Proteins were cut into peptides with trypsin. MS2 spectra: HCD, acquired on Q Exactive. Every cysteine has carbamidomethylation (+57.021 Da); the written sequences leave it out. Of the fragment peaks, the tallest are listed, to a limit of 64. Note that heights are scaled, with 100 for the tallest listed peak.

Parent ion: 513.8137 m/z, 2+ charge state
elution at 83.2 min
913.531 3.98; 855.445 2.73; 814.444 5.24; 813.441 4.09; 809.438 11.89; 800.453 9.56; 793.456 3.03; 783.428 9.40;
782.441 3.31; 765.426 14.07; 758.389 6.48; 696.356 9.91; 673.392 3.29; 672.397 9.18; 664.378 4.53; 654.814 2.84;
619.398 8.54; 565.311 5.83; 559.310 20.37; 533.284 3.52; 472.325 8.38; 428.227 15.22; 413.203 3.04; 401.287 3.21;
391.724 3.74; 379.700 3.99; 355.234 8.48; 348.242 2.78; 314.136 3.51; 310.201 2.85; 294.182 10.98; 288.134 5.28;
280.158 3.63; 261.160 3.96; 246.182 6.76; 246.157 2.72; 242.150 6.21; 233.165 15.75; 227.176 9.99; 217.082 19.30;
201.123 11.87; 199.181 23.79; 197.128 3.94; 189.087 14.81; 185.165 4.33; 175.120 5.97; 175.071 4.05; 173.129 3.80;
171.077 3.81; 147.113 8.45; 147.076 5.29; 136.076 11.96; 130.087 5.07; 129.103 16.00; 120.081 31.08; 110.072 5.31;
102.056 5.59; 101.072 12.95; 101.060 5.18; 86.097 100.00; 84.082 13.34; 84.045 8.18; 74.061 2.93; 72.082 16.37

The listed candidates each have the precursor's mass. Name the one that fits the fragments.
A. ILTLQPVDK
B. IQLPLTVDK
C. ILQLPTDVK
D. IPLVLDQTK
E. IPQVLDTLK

C fits best. The counts of b and y ions that match are 4 for A, 5 for B, 9 for C, 2 for D and 2 for E.

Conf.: 99%
Annotation:
imm L/I	86.097
a2	199.181
y5	559.310
imm V	72.082
y1-18	129.103
imm K-17	84.082
imm Q	101.072
b2	227.176
y7	800.453
y7-17	783.428
y6	672.397
b3	355.234
y1	147.113
imm Q-17	84.045
y2	246.182
y1-17	130.087
y8	913.531
y7-18^2+	391.724
y5^2+	280.158
int(PTD)	314.136
y7-18	782.441
int(PTDV)	413.203
imm T	74.061